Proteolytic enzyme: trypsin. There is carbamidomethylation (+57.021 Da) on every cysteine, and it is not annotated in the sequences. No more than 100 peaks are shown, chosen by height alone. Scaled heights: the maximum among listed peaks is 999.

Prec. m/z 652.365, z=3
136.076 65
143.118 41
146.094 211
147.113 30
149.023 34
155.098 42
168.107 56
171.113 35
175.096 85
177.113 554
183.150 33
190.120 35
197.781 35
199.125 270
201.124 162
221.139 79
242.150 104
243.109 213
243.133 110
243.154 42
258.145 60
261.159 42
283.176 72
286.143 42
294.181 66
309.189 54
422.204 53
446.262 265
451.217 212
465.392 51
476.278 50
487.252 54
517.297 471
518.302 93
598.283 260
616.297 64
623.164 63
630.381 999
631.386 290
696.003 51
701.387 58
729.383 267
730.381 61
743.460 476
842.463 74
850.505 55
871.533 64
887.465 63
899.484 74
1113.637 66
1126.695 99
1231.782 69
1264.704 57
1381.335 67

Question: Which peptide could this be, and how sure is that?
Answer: EPLEFIIGANQIIAGLEK (confident)

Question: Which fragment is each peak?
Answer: 630.38 (y6) | 743.46 (y7) | 517.30 (y5) | 631.39 (y6+i) | 729.38 (b6) | 446.26 (y4) | 598.28 (b5-H2O) | 243.11 (int(NQ)) | 451.22 (b4-H2O) | 243.13 (int(LE)) | 242.15 (int(QI)) | 518.30 (y5+i) | 842.46 (b7) | 899.48 (b8) | 1113.64 (y11) | 871.53 (y8) | 616.30 (b5) | 730.38 (b6+i) | 258.15 (y2-H2O) | 701.39 (a6) | 487.25 (int(PLEF)) | 243.15 (int(QI)+i) | 261.16 (int(FI)) | 143.12 (int(IG-CO)) | 171.11 (int(IG)) | 147.11 (y1)

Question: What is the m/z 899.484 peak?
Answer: What appears at m/z 899.484 is b8, namely the first 8 residues (EPLEFIIG), charge 1+.

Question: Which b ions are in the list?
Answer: b5, b6, b7 and b8.

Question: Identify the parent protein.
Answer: Peptidyl-prolyl cis-trans isomerase (EGM89_04615, A0AB74KLW6, Helicobacter pylori), residues 35 to 52; number of other genes with the same peptide: 18.